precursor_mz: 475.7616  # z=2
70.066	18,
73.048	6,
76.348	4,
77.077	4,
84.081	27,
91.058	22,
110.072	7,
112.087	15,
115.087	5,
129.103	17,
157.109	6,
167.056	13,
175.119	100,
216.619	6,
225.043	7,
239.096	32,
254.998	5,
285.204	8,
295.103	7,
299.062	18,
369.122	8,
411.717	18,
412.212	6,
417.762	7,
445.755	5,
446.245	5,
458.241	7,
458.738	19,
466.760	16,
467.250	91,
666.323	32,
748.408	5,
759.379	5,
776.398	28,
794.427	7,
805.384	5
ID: KRAQYER
Probability correct: 0.90
Mods: none; Elemental formula: C40H67N15O12; Monoisotopic mass: 949.5094 Da; Matched intensity: 54%; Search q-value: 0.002; Observed mass: 949.509 Da; Order not shown by the fragments: A3-E6
Interpreted peaks: 84.081: immonium K-NH3; 112.087: immonium R-NH3; 157.109: y1-H2O; 175.119: y1; 285.204: b2; 411.717: y6²⁺; 466.760: parent-H2O²⁺; 467.250: parent-NH3²⁺; 666.323: y5; 759.379: b6-NH3

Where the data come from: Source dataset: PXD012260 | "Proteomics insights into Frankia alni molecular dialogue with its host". This one is from Frankia alni ACN14a. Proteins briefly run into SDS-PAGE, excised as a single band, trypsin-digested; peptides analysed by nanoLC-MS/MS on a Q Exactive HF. Experimental condition: strain: ACN14a. Enzyme: trypsin.